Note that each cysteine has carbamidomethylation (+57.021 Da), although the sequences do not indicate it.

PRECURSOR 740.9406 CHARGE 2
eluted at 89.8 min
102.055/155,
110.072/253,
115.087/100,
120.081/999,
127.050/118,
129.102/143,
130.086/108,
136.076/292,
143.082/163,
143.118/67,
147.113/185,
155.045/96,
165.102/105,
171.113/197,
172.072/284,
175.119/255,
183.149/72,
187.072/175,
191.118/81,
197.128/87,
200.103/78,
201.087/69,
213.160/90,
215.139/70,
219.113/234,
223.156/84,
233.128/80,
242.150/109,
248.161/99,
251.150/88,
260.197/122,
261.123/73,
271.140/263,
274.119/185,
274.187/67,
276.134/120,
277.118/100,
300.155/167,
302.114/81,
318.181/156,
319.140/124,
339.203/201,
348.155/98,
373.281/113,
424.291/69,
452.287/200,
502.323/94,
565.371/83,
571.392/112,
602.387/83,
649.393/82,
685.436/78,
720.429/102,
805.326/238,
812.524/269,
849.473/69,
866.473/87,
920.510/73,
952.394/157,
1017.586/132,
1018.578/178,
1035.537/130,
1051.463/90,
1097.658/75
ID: AAQLGEVPIGAIITK (90%)
Precursor mass error: +0.4 ppm
Protein: tRNA-specific adenosine deaminase (tadA, Q99W51)
Species: Staphylococcus aureus
Observed mass: 1479.867 Da
Order taken from the database: G5-V7, P8-I9, G10-I13
Fragment assignments:
| m/z | ion |
|---|---|
| 147.11 | y1+ |
| 248.16 | y2+ |
| 602.39 | y6+ |
| 812.52 | y8+ |
| 1097.66 | y11+ |
| 143.08 | b2+ |
| 271.14 | b3+ |
| 129.10 | y1-H2O+ |
| 130.09 | y1-NH3+ |
| 115.09 | a2+ |
| 102.06 | Imm-E |
Another precursor seems to contribute: GNFQDAEAFELLK, 2+, precursor 741.37. Ions: b2+ 172.07, y2+ 260.20, b3+ 319.14, y3+ 373.28, y4+ 502.32, y5+ 649.39, y6+ 720.43, y7+ 849.47, y8+ 920.51, y9+ 1035.54

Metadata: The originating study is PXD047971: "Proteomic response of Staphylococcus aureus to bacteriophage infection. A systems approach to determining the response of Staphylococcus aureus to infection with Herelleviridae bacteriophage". Sample: Staphylococcus aureus. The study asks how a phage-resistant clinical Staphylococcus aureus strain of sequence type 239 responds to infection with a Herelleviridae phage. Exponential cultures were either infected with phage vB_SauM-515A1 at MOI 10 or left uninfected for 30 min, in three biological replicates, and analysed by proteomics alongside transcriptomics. Conditions of this sample: strain: SA191REV (sequence type 239); material: cells; medium: LB. Protease for the digest: trypsin. Mass spectrometer: Q Exactive HF.